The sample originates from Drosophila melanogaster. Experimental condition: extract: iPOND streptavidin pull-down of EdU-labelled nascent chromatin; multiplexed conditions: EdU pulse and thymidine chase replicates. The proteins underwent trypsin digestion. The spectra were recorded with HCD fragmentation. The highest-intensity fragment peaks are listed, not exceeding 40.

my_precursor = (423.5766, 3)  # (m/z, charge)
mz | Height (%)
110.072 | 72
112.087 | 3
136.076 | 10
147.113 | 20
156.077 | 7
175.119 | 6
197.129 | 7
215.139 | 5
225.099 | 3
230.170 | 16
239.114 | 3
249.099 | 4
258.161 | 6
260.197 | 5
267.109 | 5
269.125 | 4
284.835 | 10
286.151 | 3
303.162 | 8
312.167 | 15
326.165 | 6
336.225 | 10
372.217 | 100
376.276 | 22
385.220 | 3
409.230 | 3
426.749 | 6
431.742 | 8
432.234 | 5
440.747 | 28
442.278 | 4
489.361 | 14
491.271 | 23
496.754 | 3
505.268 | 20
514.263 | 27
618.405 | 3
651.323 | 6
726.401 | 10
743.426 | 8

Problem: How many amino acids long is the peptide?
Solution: The peptide has 8 residues.

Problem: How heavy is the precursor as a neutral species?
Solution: That works out to 1267.708 Da: (m/z − 1.00728) × 3.

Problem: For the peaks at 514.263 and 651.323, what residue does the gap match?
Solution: For a gap of 137.060, the match is histidine (H), with residue mass 137.059.

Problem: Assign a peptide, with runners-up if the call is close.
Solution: ERLDHEIK[TMT6plex]
How sure: 0.99

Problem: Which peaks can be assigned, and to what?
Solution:
- 110.07: H immonium
- 514.26: b4
- 376.28: y1
- 230.17: intact tag
- 489.36: y2
- 651.32: b5
- 326.17: b5^2
- 269.13: b2-NH3
- 286.15: b2
- 112.09: R-NH3 immonium
- 618.41: y3
- 385.22: int(RLD)

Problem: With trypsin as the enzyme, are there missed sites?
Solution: n = 1; after R2.

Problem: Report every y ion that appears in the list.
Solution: y1, y2 and y3.

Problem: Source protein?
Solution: Mitochondrial import inner membrane translocase subunit Tim16 (blp, Q9VF08), residues 106 to 113.

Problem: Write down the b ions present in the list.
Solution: b2, b4 and b5.